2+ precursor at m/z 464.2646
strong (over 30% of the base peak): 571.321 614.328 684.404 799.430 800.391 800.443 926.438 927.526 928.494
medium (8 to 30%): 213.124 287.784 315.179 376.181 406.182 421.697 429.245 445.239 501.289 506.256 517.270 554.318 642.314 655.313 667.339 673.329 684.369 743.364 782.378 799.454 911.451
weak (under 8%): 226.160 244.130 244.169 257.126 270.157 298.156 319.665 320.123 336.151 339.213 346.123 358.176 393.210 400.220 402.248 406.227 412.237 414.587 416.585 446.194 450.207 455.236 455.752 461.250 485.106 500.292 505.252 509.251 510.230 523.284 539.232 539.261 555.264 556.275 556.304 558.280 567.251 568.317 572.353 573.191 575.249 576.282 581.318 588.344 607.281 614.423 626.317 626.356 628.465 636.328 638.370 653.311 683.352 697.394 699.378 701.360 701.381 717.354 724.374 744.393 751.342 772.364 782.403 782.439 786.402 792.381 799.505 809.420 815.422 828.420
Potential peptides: {"KDIAAGQPK": "very high, 99%"}
Error: -4.2 ppm | Share of listed intensity explained: 31% | Protein: C1q domain-containing protein (A0A8L0DQ54) | Position in protein: 79-87 | Neutral mass: 926.515 Da | Residues whose order the peaks leave open: P8-K9
Peak annotations: 244.169 y2, 429.245 y4, 500.292 y5, 571.321 y6, 684.404 y7, 799.430 y8, 400.220 y8++, 244.130 b2, 556.304 b6, 684.369 b7, 782.403 y8-NH3, 667.339 b7-NH3, 455.752 precursor-NH3++, 927.526 precursor, 257.126 internal AGQ

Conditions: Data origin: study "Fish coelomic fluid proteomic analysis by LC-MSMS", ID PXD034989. Conditions of this sample: organism: Oncorhynchus mykiss. Peptides were produced with trypsin as the protease. Instrument = timsTOF Pro.